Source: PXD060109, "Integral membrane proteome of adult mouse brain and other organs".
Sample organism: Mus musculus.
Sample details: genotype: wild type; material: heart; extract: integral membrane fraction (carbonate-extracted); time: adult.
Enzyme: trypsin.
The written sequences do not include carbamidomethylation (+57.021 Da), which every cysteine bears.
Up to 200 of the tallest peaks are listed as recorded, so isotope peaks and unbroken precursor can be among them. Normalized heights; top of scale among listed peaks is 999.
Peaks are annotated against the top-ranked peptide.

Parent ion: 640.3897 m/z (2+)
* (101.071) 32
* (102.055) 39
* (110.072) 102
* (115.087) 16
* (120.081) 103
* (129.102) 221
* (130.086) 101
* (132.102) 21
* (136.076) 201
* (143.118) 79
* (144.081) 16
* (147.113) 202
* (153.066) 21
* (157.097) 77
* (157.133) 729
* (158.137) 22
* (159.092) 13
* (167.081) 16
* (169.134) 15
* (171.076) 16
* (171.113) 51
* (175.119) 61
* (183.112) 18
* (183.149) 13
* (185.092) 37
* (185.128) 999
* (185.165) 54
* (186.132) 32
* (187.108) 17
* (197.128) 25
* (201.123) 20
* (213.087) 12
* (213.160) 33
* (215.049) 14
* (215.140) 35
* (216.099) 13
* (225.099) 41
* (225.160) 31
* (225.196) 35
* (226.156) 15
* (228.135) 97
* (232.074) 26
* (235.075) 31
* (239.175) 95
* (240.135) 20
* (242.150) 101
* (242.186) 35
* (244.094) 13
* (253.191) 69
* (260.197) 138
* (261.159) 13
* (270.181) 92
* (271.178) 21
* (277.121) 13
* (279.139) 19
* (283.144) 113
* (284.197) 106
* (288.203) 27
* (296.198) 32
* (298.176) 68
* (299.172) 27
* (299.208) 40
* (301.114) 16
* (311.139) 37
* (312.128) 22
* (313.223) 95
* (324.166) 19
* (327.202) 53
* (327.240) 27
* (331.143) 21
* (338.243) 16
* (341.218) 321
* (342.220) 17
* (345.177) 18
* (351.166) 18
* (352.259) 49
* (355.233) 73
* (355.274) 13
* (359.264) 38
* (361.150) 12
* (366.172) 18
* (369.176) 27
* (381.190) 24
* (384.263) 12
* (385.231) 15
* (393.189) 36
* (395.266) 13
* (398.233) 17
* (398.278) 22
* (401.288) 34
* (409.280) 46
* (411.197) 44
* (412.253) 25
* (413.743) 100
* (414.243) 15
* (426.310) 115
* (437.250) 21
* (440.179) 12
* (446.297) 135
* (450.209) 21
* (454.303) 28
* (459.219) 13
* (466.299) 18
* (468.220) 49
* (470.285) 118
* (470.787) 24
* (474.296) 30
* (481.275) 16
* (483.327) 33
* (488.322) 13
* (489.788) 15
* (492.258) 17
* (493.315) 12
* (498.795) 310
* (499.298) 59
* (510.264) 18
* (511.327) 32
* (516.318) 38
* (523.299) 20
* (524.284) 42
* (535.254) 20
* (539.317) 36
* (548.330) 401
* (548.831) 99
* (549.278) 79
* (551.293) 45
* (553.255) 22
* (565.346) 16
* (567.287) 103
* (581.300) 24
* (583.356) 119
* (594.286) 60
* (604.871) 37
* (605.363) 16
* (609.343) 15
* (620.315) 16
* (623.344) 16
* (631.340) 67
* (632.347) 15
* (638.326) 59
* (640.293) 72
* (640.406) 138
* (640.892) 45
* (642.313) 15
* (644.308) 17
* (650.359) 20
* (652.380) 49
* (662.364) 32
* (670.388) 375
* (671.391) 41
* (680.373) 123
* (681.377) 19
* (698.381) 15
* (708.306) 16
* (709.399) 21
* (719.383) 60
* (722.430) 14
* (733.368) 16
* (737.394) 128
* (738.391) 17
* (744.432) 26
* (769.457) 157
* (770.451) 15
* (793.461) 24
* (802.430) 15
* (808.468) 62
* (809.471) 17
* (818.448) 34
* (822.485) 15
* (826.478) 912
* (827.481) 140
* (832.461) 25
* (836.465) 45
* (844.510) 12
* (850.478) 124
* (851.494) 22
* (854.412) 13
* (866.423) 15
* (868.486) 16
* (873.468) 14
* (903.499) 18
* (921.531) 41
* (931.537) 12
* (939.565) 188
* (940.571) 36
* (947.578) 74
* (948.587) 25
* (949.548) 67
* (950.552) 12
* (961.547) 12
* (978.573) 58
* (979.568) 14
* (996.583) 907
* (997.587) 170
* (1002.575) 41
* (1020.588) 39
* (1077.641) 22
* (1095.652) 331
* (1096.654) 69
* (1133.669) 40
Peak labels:
y1	147.113
y2	260.197
y3	359.264
y4	446.297
y5	583.356
y6	670.388
y7	769.457
y7++	385.231
y8	826.478
y8++	413.743
y9	939.565
y9++	470.285
y10	996.583
y10++	498.795
y11	1095.652
y11++	548.330
y12++	604.871
b2	185.128
b3	284.197
b4	341.218
b5	454.303
b6	511.327
b11	1020.588
b12	1133.669
y1-H2O	129.102
y1-NH3	130.086
y2-H2O	242.186
y5-H2O	565.346
y6-H2O	652.380
y8-H2O	808.468
y10-H2O	978.573
y10-H2O++	489.788
y11-H2O	1077.641
b6-H2O	493.315
b10-H2O	903.499
b11-H2O	1002.575
a2	157.133
a4	313.223
a5	426.310
a6	483.327
int(GL-CO)	143.118
int(VG)	157.097
int(GL)	171.113
int(LV-CO)	185.165
int(VS)	187.108
int(LV)	213.160
int(SH)	225.099
int(GLG)	228.135
int(LVG)	270.181
int(SHS)	312.128
int(VSH)	324.166
int(VGLG)	327.202
int(GVSH)	381.190
int(VSHS)	411.197
int(HSVL)	437.250
immonium H	110.072
a2 isotope	158.137
b2 isotope	186.132
b4 isotope	342.220
y8++ isotope	414.243
y9++ isotope	470.787
y10++ isotope	499.298
y11++ isotope	548.831
y6 isotope	671.391
y8-H2O isotope	809.471
y8 isotope	827.481
y9 isotope	940.571
y10-H2O isotope	979.568
y10 isotope	997.587
y11 isotope	1096.654
Candidate peptides:
  ALVGLGVSHSVLK (prob. 0.99)
Molecular formula: C58H102N16O16
Mass error: -0.9 ppm
Intensity explained: 68%
Bond coverage: 12 of 12
From protein: Cytochrome b-c1 complex subunit 2, mitochondrial (Uqcrc2, Q9DB77)
Protein positions: 219-231
Protein's organism: Mus musculus
Specificity: one end was not made by the enzyme
Order not fixed by the main ion series: none